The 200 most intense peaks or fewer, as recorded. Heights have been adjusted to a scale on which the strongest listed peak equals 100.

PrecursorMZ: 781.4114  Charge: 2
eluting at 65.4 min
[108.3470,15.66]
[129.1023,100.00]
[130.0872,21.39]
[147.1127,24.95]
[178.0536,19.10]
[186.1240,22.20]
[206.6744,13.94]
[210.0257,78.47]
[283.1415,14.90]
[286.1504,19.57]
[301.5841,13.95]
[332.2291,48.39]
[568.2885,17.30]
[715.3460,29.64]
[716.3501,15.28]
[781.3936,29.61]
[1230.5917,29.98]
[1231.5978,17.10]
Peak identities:
y1	147.1127
y3	332.2291
b2	286.1504
b5	568.2885
b6	715.3460
b11	1230.5917
y1-H2O	129.1023
y1-NH3	130.0872
internal GK	186.1240
internal PGQ	283.1415
b6 iso1	716.3501
b11 iso1	1231.5978
Candidate: REPGQFPGFVDGKK (confidence 90%)
Mods: none
Formula: C71H108N20O20
Theoretical neutral mass: 1560.8049 Da
Precursor error: +2.2 ppm
Matched intensity: 68%
Backbone bonds with an ion: 5 of 13
Species: Leishmania tarentolae
Precursor neutral mass: 1560.808 Da

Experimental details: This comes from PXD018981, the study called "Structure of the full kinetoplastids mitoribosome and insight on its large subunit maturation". The study covers Leishmania tarentolae and Trypanosoma cruzi cruzi. Proteolysis: trypsin. The mass spectrometer used for acquisition was Q Exactive.